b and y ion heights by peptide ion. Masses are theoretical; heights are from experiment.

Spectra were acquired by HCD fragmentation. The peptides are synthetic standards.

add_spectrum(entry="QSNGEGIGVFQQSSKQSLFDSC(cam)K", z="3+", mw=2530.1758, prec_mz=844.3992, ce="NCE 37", mz_array=np.array([147.113,216.098,307.143,387.162,394.175,509.202,573.226,656.271,769.355,845.399,856.387,923.444,984.445,1112.541,1199.573,1286.604,1414.663]), intensity_array=np.array([66,42,78,12,100,59,12,82,28,34,69,21,39,25,34,54,17]), ion=["y1","b2","y2","b4","y3","y4","b6","y5","y6","y14^2+","y7","y16^2+","y8","y9","y10","y11","y12"])

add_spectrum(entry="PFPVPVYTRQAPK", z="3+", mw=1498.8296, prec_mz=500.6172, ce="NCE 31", mz_array=np.array([147.113,244.166,245.128,432.240,441.250,530.301,579.835,628.362,700.410,701.896,863.473,962.542,1059.595]), intensity_array=np.array([3,8,18,2,1,100,6,30,2,6,6,2,20]), ion=["y1","y2","b2","y7^2+","b4","y9^2+","y10^2+","y11^2+","y6","y12^2+","y7","y8","y9"])

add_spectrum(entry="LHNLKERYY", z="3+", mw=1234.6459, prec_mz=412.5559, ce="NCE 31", mz_array=np.array([182.081,251.150,345.145,365.193,379.695,436.237,446.262,478.277,493.259,501.246,561.788,630.288,758.383,871.467,985.510]), intensity_array=np.array([9,34,4,30,6,6,3,4,22,13,100,46,20,15,16]), ion=["y1","b2","y2","b3","y5^2+","y6^2+","b7^2+","b4","y7^2+","y3","y8^2+","y4","y5","y6","y7"])

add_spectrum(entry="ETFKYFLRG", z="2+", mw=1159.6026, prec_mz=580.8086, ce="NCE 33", mz_array=np.array([231.098,232.140,345.224,392.229,465.763,492.293,516.287,543.293,655.356,669.324,783.451,930.520]), intensity_array=np.array([7,5,5,14,13,38,12,3,100,2,42,25]), ion=["b2","y2","y3","y6^2+","y7^2+","y4","y8^2+","b8^2+","y5","b5","y6","y7"])

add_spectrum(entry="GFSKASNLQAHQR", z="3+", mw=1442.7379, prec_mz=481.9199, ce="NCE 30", mz_array=np.array([175.119,205.097,220.622,256.140,303.178,376.712,440.236,477.249,491.261,511.274,512.768,576.815,620.331,639.332,692.336,752.416,805.420,1024.528]), intensity_array=np.array([27,24,17,11,21,16,59,15,9,100,49,31,75,68,45,9,17,11]), ion=["y1","b2","y3^2+","y4^2+","y2","y6^2+","y3","y8^2+","b5","y4","y9^2+","y10^2+","y11^2+","y5","b7","y6","b8","y9"])

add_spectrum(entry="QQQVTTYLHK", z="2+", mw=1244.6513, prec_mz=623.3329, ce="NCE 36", mz_array=np.array([147.113,257.124,284.172,385.183,397.256,550.280,560.319,661.367,762.414,861.483,989.541]), intensity_array=np.array([55,23,100,8,26,6,23,27,69,34,18]), ion=["y1","b2","y2","b3","y3","b9^2+","y4","y5","y6","y7","y8"])

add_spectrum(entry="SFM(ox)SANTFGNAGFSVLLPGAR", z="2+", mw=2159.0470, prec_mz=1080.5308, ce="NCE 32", mz_array=np.array([175.119,235.108,303.178,382.143,400.230,513.314,540.212,626.398,725.467,755.303,812.499,959.567,1016.589,1087.626,1201.669,1258.690,1405.759,1506.806,1620.849,1691.886]), intensity_array=np.array([7,4,3,9,100,21,3,14,9,4,14,4,21,15,6,32,20,13,13,4]), ion=["y1","b2","y3","b3","y4","y5","b5","y6","y7","b7","y8","y9","y10","y11","y12","y13","y14","y15","y16","y17"])

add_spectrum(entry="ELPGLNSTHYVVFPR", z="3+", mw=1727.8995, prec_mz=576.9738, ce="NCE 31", mz_array=np.array([175.119,243.134,272.172,390.724,419.240,459.253,509.777,518.309,553.293,610.315,617.377,666.857,695.367,743.894,780.440,917.499,1018.547,1105.579,1219.622]), intensity_array=np.array([6,17,14,2,24,14,3,43,8,28,42,23,67,100,44,18,6,9,5]), ion=["y1","b2","y2","y6^2+","y3","y7^2+","y8^2+","y4","y9^2+","y10^2+","y5","y11^2+","y12^2+","y13^2+","y6","y7","y8","y9","y10"])

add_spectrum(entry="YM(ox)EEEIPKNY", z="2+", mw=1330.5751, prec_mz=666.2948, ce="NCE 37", mz_array=np.array([182.081,296.124,311.106,424.219,440.149,521.272,569.191,634.356,698.234]), intensity_array=np.array([16,32,52,30,25,100,14,7,7]), ion=["y1","y2","b2","y3","b3","y4","b4","y5","b5"])